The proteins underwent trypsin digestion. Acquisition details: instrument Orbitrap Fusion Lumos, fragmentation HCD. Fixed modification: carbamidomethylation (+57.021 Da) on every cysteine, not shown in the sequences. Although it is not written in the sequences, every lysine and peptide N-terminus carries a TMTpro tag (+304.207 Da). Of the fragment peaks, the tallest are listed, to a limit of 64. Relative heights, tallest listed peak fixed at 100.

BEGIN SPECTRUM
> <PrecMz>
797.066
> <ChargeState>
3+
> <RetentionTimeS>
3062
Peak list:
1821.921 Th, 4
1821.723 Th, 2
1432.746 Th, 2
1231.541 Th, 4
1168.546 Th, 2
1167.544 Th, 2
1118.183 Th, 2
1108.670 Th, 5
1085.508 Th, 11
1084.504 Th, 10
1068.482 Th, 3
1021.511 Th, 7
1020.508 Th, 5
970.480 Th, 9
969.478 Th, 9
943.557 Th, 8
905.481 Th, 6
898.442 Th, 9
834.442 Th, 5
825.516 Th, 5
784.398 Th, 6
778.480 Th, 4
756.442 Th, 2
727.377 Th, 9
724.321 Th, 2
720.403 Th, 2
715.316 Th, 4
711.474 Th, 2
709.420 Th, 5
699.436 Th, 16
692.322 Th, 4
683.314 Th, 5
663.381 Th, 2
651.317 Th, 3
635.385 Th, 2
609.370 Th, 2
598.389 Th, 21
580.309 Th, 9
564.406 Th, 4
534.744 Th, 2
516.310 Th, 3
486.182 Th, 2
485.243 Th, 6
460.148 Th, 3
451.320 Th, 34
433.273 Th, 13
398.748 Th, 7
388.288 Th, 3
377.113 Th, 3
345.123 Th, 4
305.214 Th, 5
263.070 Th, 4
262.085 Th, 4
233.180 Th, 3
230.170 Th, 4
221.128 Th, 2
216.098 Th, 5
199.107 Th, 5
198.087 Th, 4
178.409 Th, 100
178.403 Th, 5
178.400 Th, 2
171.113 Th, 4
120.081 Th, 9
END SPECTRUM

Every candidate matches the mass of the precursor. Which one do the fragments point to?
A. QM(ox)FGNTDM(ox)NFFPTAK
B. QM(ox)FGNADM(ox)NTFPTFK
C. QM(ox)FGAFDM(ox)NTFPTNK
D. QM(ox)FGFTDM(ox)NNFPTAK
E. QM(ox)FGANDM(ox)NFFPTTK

B fits best. Matches among the b and y ions: 6 for A, 13 for B, 5 for C, 5 for D and 8 for E.

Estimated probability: 0.99
Fragment ions:
immonium F	120.081
whole tag	305.214
internal-DM(ox)N	377.113
y4^2	398.748
b1	433.273
y1	451.320
b2-64	516.310
b2	580.309
y2	598.389
b3-64	663.381
y3	699.436
b4-64	720.403
b3	727.377
y4-18	778.480
b4	784.398
b5-64	834.442
b5	898.442
b6-64	905.481
y5	943.557
b6	969.478
b6 iso1	970.480
b7-64	1020.508
b7	1084.504
b7 iso1	1085.508
b8-64	1167.544
b8-64 iso1	1168.546
b8	1231.541